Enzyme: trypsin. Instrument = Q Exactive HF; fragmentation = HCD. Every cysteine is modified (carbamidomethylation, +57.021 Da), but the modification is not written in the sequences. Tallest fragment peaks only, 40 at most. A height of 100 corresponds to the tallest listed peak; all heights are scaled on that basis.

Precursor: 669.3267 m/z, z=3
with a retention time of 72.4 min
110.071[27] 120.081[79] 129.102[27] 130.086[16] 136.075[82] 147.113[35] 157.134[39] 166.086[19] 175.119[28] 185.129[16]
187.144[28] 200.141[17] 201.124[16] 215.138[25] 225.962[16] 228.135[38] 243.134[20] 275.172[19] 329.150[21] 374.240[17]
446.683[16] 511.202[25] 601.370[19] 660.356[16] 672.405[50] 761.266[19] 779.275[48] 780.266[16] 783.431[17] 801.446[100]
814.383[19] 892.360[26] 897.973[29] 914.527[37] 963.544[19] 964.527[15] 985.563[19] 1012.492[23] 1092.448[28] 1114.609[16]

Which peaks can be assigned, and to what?
147.11: y1 +K | 275.17: y2 +Q | 374.24: y3 +V | 601.37: y5 +NL | 672.41: y6 +A | 801.45: y7 +E | 914.53: y8 +I | 985.56: y9 +A | 1114.61: y10 +E | 779.28: b6 | 892.36: b7 +L | 1092.45: b9 +EA | 129.10: y1-18 | 130.09: y1-17 | 783.43: y7-18 | 761.27: b6-18 | 157.13: int. AL-28 | 185.13: int. AL | 200.14: int. NL-28 | 215.14: int. LE-28 | 228.14: int. NL | 243.13: int. LE | 136.08: imm. Y

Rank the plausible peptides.
M[+15.9949]M[+15.9949]YYSALEAIEANLVQK
ID confidence: 99%

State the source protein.
alpha-1,2-Mannosidase (LOC118299107, A0A8D2ZN91), residues 420 to 436 (shared; other genes: 2).

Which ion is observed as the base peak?
Ion: y7. m/z: 801.446. Corresponds to the last 7 residues (EANLVQK), charge 1+.